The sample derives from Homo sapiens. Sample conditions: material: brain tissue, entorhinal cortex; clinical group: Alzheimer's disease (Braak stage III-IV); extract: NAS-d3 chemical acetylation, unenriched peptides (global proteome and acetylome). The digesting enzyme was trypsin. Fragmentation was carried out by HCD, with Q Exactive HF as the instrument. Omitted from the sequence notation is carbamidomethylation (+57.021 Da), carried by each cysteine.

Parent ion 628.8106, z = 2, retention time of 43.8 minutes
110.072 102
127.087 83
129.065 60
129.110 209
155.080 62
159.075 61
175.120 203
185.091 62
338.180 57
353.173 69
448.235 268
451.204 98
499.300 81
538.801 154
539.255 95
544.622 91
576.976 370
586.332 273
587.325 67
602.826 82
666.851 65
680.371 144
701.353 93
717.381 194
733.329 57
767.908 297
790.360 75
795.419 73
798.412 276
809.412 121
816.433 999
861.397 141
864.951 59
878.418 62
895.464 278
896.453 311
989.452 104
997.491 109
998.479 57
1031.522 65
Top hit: ASTTSETIQYR
Confidence: firm
Cleavages seen: 7 of 10
Peak labels: 159.075 [b(2)], 175.120 [y(1)], 338.180 [y(2)], 680.371 [y(5)], 809.412 [y(6)], 896.453 [y(7)], 997.491 [y(8)]
Further peaks fit a co-eluting peptide: GAGAGHPGAGGAQPPDSPAGVR [z=3] - 129.065 [b(2)], 451.204 [b(6)], 499.300 [y(5)], 586.332 [y(6)], 701.353 [y(7)], 733.329 [b(10)], 790.360 [b(11)], 798.412 [y(8)], 861.397 [b(12)], 895.464 [y(9)], 989.452 [b(13)]